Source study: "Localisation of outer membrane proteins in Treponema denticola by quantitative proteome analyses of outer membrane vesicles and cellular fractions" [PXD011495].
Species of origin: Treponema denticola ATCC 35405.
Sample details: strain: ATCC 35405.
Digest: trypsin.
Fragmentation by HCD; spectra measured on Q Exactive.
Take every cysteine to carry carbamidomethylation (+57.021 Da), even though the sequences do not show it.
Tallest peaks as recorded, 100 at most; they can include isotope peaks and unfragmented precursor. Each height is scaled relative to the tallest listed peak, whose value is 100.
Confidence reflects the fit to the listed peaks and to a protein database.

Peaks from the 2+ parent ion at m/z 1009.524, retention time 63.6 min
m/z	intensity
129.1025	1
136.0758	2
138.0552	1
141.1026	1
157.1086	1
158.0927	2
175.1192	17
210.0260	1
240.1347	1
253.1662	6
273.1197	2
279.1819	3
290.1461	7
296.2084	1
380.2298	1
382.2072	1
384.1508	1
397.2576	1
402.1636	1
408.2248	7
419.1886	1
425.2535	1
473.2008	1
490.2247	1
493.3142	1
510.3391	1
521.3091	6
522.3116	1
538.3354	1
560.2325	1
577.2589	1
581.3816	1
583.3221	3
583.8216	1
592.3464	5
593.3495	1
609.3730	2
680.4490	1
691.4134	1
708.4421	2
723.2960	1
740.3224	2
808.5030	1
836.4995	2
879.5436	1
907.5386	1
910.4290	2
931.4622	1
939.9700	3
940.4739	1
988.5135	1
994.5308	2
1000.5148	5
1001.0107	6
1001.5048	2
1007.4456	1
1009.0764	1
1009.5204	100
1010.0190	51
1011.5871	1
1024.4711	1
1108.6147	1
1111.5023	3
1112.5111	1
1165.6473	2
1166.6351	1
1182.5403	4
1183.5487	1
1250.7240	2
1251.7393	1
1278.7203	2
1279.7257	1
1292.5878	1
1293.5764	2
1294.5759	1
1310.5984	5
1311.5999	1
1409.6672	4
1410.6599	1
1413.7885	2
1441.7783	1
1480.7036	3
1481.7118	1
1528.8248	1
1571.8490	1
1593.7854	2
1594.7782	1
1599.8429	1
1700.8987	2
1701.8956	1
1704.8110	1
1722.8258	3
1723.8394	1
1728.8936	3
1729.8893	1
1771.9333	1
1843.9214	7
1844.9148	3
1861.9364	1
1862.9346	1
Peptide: (+26)-IRELAVQASNGIYSAEDR
Reliability: 0.90
Modified residues: an acetaldehyde adduct on the N-terminus; Intensity explained: 93%; Bond coverage: 17 of 17; From protein: Flagellin (TDE_1477, Q73MN1); Measured neutral mass: 2017.033 Da
Peak labels: Imm-Y at 136.08, y1-18 at 157.11, y1-17 at 158.09, y1 at 175.12, y2-17 at 273.12, b2-17 at 279.18, y2 at 290.15, b2 at 296.21, a3 at 397.26, y3-17 at 402.16, b3-17 at 408.22, y3 at 419.19, b3 at 425.25, y4-17 at 473.20, y4 at 490.22, a4 at 510.34, b4-17 at 521.31, b4-17 iso1 at 522.31, b4 at 538.34, y5-17 at 560.23, y5 at 577.26, a5 at 581.38, b11^2 at 583.32, b11^2 iso1 at 583.82, b5-17 at 592.35, b5-17 iso1 at 593.35, b5 at 609.37, a6 at 680.45, b6-17 at 691.41, b6 at 708.44, y6-17 at 723.30, y6 at 740.32, a7 at 808.50, b7 at 836.50, a8 at 879.54, b8 at 907.54, y8 at 910.43, y17-17^2 at 931.46, y17^2 at 939.97, y17^2 iso1 at 940.47, prec-18^2 at 1000.51, prec-18^2 iso1 at 1001.01, prec-18^2 iso2 at 1001.50, y9-17 at 1007.45, prec^2 at 1009.52, prec^2 iso1 at 1010.02, y9 at 1024.47, b10 at 1108.61, y10 at 1111.50, y10 iso1 at 1112.51, y11 at 1182.54, y11 iso1 at 1183.55, a12 at 1250.72, b12 at 1278.72, b12 iso1 at 1279.73, y12-18 at 1292.59, y12-17 at 1293.58, y12-17 iso1 at 1294.58, y12 at 1310.60, y12 iso1 at 1311.60, y13 at 1409.67, y13 iso1 at 1410.66, a13 at 1413.79, b13 at 1441.78, y14 at 1480.70, y14 iso1 at 1481.71, b14 at 1528.82, a15 at 1571.85, y15 at 1593.79, y15 iso1 at 1594.78, b15 at 1599.84, a16 at 1700.90, a16 iso1 at 1701.90, y16-18 at 1704.81, y16 at 1722.83, y16 iso1 at 1723.84, b16 at 1728.89, b16 iso1 at 1729.89, b17 at 1843.92, b17 iso1 at 1844.91